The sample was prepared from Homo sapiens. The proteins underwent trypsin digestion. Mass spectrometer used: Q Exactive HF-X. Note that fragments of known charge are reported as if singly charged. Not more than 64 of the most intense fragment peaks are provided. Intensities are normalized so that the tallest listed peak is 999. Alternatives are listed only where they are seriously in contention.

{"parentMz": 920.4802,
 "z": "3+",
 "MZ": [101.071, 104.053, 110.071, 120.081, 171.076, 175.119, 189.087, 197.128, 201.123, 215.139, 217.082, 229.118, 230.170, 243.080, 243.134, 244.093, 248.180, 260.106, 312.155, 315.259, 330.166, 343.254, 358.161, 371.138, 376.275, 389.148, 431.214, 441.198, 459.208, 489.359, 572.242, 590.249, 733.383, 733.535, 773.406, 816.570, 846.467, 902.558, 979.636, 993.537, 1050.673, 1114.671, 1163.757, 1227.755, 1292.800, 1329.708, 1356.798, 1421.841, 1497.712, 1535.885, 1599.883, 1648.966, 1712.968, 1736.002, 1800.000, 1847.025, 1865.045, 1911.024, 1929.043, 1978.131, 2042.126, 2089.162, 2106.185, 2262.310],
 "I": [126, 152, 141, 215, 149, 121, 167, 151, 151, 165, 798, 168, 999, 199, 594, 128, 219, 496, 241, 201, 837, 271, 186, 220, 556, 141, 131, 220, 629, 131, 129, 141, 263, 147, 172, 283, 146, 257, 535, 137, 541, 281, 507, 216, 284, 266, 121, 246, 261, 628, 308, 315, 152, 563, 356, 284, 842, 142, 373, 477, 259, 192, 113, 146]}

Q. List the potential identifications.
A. {"TDLEMQIESLNEELAYM(ox)K(tmt)K(tmt)": "confident, 99%"}

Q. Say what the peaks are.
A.
* 101.071 = imm. Q
* 104.053 = imm. M
* 189.087 = a(2)
* 217.082 = b(2)
* 230.170 = whole tag
* 312.155 = b(3)-H2O
* 330.166 = b(3)
* 358.161 = internal DLE
* 371.138 = internal EMQ-H2O
* 376.275 = y(1)
* 389.148 = internal EMQ
* 431.214 = a(4)
* 441.198 = b(4)-H2O
* 459.208 = b(4)
* 572.242 = b(5)-H2O
* 590.249 = b(5)
* 733.535 = y(2)
* 816.570 = y(3)-CH4SO
* 979.636 = y(4)-CH4SO
* 1050.673 = y(5)-CH4SO
* 1114.671 = y(5)
* 1163.757 = y(6)-CH4SO
* 1227.755 = y(6)
* 1292.800 = y(7)-CH4SO
* 1356.798 = y(7)
* 1421.841 = y(8)-CH4SO
* 1535.885 = y(9)-CH4SO
* 1599.883 = y(9)
* 1648.966 = y(10)-CH4SO
* 1712.968 = y(10)
* 1736.002 = y(11)-CH4SO
* 1800.000 = y(11)
* 1865.045 = y(12)-CH4SO
* 1911.024 = y(12)-H2O
* 1929.043 = y(12)
* 1978.131 = y(13)-CH4SO
* 2042.126 = y(13)
* 2106.185 = y(14)-CH4SO